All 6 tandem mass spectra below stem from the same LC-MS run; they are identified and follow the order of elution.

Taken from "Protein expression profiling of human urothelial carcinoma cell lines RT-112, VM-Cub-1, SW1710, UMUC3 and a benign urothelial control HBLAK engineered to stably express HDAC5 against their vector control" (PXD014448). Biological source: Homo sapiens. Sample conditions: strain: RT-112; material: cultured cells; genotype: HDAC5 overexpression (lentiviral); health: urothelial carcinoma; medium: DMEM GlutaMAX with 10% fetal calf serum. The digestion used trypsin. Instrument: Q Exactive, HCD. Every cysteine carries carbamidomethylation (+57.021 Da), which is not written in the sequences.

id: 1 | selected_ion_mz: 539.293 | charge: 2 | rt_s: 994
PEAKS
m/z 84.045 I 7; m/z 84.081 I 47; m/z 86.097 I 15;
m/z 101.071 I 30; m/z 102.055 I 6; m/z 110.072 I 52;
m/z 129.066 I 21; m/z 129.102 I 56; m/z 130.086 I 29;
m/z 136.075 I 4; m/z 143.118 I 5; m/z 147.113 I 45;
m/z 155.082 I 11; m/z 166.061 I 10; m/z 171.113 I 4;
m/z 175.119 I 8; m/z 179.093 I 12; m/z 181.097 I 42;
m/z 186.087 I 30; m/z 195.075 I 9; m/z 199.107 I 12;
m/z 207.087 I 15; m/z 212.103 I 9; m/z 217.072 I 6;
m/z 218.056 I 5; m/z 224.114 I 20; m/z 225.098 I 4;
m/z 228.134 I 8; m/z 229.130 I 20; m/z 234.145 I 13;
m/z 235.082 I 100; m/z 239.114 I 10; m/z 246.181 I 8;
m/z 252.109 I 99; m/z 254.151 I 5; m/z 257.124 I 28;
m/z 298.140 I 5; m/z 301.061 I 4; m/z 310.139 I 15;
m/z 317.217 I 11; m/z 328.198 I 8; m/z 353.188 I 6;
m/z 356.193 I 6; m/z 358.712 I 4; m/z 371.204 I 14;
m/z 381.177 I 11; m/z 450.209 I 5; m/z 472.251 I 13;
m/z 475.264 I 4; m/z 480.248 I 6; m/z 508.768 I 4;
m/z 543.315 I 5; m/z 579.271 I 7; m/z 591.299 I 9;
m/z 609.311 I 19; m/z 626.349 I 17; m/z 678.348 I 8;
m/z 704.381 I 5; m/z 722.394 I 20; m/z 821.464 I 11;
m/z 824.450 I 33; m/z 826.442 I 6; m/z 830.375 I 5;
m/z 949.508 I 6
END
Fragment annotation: 147.113 = y1, 234.145 = y2, 371.204 = y3, 472.251 = y4, 609.311 = y5, 722.394 = y6, 821.464 = y7, 475.264 = y9++, 129.066 = b2, 186.087 = b3, 257.124 = b4, 356.193 = b5, 129.102 = y1-H2O, 130.086 = y1-NH3, 591.299 = y5-H2O, 704.381 = y6-H2O, 239.114 = b4-H2O, 101.071 = a2, 229.130 = a4, 328.198 = a5, 228.134 = int. GAV, 84.081 = imm(K-NH3), 86.097 = imm(L/I), 110.072 = imm(H)
Proposed peptide: GAGAVIHTHSK
Match confidence: confident

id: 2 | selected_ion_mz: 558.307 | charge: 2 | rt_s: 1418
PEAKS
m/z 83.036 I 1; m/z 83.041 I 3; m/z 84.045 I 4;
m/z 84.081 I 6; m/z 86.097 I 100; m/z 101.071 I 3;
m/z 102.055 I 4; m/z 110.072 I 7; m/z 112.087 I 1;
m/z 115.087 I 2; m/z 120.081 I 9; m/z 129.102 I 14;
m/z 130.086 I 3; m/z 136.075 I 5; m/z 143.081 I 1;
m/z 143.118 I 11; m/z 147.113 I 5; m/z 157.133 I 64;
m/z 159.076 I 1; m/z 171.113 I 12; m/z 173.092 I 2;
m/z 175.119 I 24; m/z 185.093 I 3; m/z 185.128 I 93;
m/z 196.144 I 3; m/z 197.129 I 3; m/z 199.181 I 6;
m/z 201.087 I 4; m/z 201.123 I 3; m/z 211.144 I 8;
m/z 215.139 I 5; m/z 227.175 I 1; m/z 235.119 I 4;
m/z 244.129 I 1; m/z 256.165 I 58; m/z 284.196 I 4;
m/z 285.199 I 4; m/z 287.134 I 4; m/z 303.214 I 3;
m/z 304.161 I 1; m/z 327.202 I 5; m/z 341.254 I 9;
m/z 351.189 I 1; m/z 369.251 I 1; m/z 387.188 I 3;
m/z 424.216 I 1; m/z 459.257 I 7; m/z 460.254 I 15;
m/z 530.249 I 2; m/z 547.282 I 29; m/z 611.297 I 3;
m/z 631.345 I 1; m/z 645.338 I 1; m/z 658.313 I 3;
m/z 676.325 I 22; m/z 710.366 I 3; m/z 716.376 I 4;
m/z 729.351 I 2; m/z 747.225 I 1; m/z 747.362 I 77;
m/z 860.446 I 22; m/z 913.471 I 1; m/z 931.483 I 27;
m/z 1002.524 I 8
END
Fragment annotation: 175.119 = y1, 304.161 = y2, 460.254 = y4, 547.282 = y5, 676.325 = y6, 747.362 = y7, 860.446 = y8, 931.483 = y9, 1002.524 = y10, 185.128 = b2, 256.165 = b3, 369.251 = b4, 287.134 = y2-NH3, 658.313 = y6-H2O, 729.351 = y7-H2O, 913.471 = y9-H2O, 157.133 = a2, 341.254 = a4, 115.087 = int. AA-CO, 143.081 = int. AA, 173.092 = int. AE-CO, 201.087 = int. AE, 244.129 = int. SGV, 327.202 = int. AAIA, 84.045 = imm(E-H2O), 86.097 = imm(L/I), 102.055 = imm(E), 112.087 = imm(R-NH3)
Proposed peptide: LAAIAESGVER
Match confidence: confident

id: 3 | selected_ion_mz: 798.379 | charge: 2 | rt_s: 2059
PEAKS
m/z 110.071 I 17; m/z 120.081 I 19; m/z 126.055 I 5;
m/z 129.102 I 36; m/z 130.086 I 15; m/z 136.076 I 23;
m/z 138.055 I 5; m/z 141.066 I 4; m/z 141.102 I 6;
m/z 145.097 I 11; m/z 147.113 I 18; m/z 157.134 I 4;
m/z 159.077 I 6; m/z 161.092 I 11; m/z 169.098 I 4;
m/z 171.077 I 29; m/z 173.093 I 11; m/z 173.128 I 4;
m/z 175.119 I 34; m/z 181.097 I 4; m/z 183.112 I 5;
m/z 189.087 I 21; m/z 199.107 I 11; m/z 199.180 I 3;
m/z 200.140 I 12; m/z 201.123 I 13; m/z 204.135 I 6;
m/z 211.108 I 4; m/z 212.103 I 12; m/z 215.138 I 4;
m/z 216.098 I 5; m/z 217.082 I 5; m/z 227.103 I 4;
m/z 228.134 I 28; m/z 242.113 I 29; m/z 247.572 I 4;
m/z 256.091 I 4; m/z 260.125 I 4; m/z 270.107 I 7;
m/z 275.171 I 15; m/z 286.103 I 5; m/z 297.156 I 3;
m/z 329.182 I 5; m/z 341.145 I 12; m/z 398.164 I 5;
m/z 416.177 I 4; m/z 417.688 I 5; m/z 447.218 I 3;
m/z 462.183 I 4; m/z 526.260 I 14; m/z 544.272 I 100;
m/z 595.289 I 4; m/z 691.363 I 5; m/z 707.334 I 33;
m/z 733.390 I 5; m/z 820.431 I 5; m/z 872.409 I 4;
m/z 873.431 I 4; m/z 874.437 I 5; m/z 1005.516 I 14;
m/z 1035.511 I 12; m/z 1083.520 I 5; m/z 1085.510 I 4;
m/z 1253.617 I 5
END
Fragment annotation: 147.113 = y1, 204.135 = y2, 275.171 = y3, 447.218 = y5, 544.272 = y6, 707.334 = y7, 1035.511 = y10, 189.087 = b2, 260.125 = b3, 462.183 = b5, 129.102 = y1-H2O, 130.086 = y1-NH3, 526.260 = y6-H2O, 171.077 = b2-H2O, 242.113 = b3-H2O, 161.092 = a2, 141.066 = int. SA-H2O, 159.077 = int. SA, 173.128 = int. VT-CO, 183.112 = int. VT-H2O, 200.140 = int. NI-CO, 201.123 = int. VT, 216.098 = int. TN, 228.134 = int. NI, 270.107 = int. PGD, 329.182 = int. TNI, 341.145 = int. PGDA, 398.164 = int. PGDAG, 136.076 = imm(Y)
Proposed peptide: TSASDVTNIYPGDAGK
Match confidence: confident

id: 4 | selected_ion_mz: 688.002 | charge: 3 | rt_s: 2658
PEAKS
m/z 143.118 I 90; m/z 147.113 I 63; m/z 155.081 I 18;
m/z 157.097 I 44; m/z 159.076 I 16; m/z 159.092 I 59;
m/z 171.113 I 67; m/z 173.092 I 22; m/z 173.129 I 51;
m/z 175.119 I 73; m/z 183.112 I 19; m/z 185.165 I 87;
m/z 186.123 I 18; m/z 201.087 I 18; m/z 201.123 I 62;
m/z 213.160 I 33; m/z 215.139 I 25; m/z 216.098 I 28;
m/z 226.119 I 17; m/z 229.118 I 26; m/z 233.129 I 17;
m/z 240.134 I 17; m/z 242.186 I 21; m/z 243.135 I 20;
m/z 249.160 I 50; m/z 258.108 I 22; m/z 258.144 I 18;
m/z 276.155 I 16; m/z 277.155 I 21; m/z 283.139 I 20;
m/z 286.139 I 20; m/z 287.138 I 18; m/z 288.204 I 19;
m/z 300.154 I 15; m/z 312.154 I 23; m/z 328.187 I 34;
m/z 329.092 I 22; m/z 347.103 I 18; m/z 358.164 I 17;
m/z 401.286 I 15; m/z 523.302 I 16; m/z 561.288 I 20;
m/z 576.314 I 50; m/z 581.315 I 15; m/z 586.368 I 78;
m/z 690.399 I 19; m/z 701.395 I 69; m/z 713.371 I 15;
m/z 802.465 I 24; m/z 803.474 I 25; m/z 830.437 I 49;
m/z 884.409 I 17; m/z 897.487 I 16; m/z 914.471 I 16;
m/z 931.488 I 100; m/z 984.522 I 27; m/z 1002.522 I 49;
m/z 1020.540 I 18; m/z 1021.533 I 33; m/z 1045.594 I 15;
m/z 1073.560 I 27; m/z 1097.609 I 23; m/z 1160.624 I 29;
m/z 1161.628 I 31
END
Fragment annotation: 175.119 = y1, 288.204 = y2, 401.286 = y3, 586.368 = y5, 701.395 = y6, 830.437 = y7, 931.488 = y8, 1002.522 = y9, 1073.560 = y10, 171.113 = b2, 300.154 = b3, 143.118 = a2, 240.134 = int. VSA-H2O, 258.144 = int. VSA, 286.139 = int. VEG, 329.092 = int. EGC-H2O, 347.103 = int. EGC
Proposed peptide: AVEGCVSASQAATEDGQLLR
Match confidence: confident

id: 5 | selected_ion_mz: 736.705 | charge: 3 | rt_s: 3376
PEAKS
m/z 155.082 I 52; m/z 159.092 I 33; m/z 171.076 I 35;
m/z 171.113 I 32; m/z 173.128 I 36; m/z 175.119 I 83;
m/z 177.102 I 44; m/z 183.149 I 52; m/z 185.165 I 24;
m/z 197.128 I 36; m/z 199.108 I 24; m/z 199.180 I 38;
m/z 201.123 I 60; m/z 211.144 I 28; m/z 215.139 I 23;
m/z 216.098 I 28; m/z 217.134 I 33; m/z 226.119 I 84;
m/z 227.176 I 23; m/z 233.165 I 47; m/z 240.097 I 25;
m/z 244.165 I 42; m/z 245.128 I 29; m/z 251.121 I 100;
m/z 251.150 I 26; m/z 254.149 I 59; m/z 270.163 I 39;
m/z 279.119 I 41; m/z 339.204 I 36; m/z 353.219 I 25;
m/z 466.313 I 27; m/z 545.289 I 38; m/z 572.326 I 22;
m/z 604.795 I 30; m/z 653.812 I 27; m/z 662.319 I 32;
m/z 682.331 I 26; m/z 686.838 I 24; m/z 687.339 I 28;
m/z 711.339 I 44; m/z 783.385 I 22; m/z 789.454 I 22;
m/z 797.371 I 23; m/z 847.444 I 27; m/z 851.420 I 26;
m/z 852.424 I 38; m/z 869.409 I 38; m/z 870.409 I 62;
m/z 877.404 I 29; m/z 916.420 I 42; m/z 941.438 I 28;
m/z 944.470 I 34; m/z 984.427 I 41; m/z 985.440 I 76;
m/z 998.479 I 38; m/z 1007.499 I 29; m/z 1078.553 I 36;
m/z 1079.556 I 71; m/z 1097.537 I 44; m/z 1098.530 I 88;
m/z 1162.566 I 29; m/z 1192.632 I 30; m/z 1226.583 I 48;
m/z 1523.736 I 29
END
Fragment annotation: 175.119 = y1, 572.326 = y4, 847.444 = y6, 1162.566 = y9, 1523.736 = y12, 270.163 = b6-NH3++
Proposed peptide: LKGTVGEPTYDAEFQHFLR
Match confidence: probable

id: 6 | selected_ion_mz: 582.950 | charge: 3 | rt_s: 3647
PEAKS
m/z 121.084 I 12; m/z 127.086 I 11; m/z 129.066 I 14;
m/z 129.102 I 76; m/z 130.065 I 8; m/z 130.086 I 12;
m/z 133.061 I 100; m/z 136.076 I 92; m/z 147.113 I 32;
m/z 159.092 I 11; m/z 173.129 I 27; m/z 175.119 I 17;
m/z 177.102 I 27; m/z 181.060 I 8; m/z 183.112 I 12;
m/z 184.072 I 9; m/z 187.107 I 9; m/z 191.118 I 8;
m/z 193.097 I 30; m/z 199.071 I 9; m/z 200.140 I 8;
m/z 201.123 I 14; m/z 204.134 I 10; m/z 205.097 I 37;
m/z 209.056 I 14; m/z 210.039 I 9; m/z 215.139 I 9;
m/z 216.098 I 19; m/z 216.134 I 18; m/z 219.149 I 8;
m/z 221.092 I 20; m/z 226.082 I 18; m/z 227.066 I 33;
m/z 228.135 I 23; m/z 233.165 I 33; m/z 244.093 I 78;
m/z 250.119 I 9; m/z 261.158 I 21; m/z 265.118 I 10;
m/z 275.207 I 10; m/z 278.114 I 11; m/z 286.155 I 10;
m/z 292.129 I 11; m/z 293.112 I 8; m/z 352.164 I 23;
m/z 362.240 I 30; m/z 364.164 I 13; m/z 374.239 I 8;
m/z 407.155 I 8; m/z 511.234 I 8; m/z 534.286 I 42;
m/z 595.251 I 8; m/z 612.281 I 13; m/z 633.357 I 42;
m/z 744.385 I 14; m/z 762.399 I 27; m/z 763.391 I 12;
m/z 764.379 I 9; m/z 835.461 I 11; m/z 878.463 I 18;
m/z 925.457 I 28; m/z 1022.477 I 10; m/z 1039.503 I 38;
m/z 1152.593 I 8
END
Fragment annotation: 147.113 = y1, 275.207 = y2, 362.240 = y3, 534.286 = y5, 633.357 = y6, 762.399 = y7, 925.457 = y8, 1039.503 = y9, 1152.593 = y10, 244.093 = b2, 595.251 = b5, 129.102 = y1-H2O, 130.086 = y1-NH3, 744.385 = y7-H2O, 1022.477 = y9-NH3, 226.082 = b2-H2O, 227.066 = b2-NH3, 216.098 = a2, 177.102 = int. FG-CO, 200.140 = int. IN-CO, 205.097 = int. FG, 216.134 = int. SK, 228.135 = int. IN, 233.165 = int. FI-CO, 250.119 = int. NY-CO, 261.158 = int. FI, 265.118 = int. YE-CO, 278.114 = int. NY, 293.112 = int. YE, 352.164 = int. FGF, 407.155 = int. NYE, 136.076 = imm(Y)
Proposed peptide: DQFGFINYEVGDSKK
Match confidence: confident